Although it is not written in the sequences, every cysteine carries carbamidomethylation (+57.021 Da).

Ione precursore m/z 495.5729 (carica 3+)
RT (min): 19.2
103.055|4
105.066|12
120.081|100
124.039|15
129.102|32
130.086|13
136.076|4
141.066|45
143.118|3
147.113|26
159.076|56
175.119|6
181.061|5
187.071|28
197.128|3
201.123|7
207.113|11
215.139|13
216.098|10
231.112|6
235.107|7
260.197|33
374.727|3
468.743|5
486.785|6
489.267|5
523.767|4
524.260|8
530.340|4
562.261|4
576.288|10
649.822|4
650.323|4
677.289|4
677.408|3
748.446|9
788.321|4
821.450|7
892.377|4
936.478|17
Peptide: GEFSQN[+0.9840]GFKNDLK
ID confidence: high
Calculated mass: 1483.6943 Da
Mass error: +1.7 ppm
Matched intensity: 70%
Protein: Peptidyl-prolyl cis-trans isomerase (ppiB, C7G6M5)
Location: 74-86
Species: Roseburia intestinalis
Precursor neutral mass: 1483.697 Da
Peak identities: 147.113 is y1, 260.197 is y2, 489.267 is y4, 821.450 is y7, 936.478 is y8, 468.743 is y8^2, 576.288 is y10^2, 649.822 is y11^2, 187.071 is b2, 129.102 is y1-H2O, 130.086 is y1-NH3, 523.767 is y9-H2O^2, 524.260 is y9-NH3^2, 159.076 is a2, 207.113 is int FS-CO, 216.098 is int SQ, 235.107 is int FS, 120.081 is imm(F), 650.323 is y11^2 iso1

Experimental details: The analysed material came from Roseburia intestinalis L1-82. Experimental condition: strain: L1-82; genome: PRJNA30005; medium: YCFA with 0.5% acetylated galactoglucomannan; time: mid-exponential phase. The sample was digested using trypsin. Instrument used: Q Exactive. Fragmentation used: HCD.